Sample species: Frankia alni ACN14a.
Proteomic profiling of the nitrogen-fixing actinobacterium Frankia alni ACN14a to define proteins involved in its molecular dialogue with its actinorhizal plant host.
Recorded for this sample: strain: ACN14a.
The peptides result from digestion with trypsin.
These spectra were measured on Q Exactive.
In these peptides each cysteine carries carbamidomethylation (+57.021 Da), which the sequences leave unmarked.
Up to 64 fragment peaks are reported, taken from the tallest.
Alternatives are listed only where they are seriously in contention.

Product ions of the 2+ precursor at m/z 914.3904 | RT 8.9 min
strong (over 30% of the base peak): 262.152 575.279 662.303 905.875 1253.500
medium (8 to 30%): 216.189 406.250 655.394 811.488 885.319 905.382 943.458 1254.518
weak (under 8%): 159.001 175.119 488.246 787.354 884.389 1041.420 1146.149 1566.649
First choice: CAASDAGHDRPDSPESR
Posterior probability: 90%
Competing matches: none
Mods: only the fixed ones | Molecular formula: C70H110N26O30S | Error: +3.3 ppm | Matched intensity: 82% | Backbone bonds with an ion: 7 of 16 | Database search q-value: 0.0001 | Protein's organism: Frankia alni | Measured neutral mass: 1826.766 Da | Order not fixed by the main ion series: C1-D5, A6-D9, P11-D12, P14-E15
Fragment annotation: 175.12: y1; 262.15: y2; 488.25: y4; 575.28: y5; 662.30: y12++; 787.35: y7; 885.32: b9; 905.38: parent-H2O++; 905.88: parent-NH3++; 943.46: y8; 1041.42: b10; 1253.50: b12